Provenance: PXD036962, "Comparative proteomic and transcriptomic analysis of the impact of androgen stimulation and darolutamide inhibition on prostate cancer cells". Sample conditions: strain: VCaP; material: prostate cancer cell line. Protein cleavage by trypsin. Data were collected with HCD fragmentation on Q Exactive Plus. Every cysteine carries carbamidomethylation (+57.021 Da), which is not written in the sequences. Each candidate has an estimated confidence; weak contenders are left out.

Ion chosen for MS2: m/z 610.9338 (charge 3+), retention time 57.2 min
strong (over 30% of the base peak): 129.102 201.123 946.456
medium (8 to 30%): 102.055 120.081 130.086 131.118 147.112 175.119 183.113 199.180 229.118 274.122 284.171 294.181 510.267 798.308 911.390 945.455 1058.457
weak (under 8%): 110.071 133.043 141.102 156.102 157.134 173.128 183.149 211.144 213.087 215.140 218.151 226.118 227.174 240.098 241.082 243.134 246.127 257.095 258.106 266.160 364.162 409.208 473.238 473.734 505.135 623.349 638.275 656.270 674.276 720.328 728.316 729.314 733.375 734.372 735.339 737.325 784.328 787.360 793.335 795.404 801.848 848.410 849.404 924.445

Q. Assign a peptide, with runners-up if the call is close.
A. DIEDGDKFICNDDFK
ID confidence: very high, 99%

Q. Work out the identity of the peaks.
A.
- a2, 201.12
- y1-18, 129.10
- y1, 147.11
- y2, 294.18
- immonium E, 102.06
- b2, 229.12
- y6, 798.31
- immonium F, 120.08
- y1-17, 130.09
- y7, 911.39
- y8, 1058.46
- y5, 638.28
- immonium C(cam), 133.04
- y12-18(2+), 728.32
- int. CNDD, 505.14
- y3, 409.21